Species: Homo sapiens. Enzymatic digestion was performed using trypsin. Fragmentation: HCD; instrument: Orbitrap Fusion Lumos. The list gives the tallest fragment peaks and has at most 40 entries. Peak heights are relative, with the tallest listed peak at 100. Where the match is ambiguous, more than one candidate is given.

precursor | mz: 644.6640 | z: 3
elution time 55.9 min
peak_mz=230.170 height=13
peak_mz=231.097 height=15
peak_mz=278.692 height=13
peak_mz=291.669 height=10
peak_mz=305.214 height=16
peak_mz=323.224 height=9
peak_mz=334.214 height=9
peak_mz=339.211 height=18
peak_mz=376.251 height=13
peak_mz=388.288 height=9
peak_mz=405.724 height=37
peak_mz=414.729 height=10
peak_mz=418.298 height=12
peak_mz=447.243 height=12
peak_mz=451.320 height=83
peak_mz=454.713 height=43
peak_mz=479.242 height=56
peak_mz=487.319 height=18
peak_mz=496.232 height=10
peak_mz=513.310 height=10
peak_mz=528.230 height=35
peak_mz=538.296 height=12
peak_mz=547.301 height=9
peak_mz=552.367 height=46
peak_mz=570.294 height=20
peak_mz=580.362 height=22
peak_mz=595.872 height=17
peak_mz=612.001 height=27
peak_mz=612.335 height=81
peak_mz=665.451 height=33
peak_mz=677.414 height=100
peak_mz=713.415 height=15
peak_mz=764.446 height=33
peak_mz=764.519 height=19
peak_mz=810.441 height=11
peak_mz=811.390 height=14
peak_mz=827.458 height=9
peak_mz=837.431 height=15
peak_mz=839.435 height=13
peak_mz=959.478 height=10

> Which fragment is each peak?
m/z 451.320: y1 +K(+304.21)
m/z 580.362: y2 +E
m/z 677.414: y3 +P
m/z 339.211: y3²⁺
m/z 764.446: y4 +S
m/z 570.294: y7²⁺ +DM(+15.99)L
m/z 376.251: b1 +(+304.21)-A
m/z 513.310: b2 +H
m/z 454.713: b5²⁺ +S(+79.97)LD
m/z 528.230: b6²⁺ +M(+15.99)
m/z 291.669: b3-H3PO4²⁺
m/z 810.441: b5-H3PO4
m/z 405.724: b5-H3PO4²⁺
m/z 479.242: b6-H3PO4²⁺
m/z 612.001: prec-H3PO4³⁺
m/z 305.214: intact tag

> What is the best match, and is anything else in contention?
(+304.21)-AHS(+79.97)LDM(+15.99)LSPEK(+304.21) (confident, 99%)

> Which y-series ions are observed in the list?
y1, y2, y3, y4 and y7.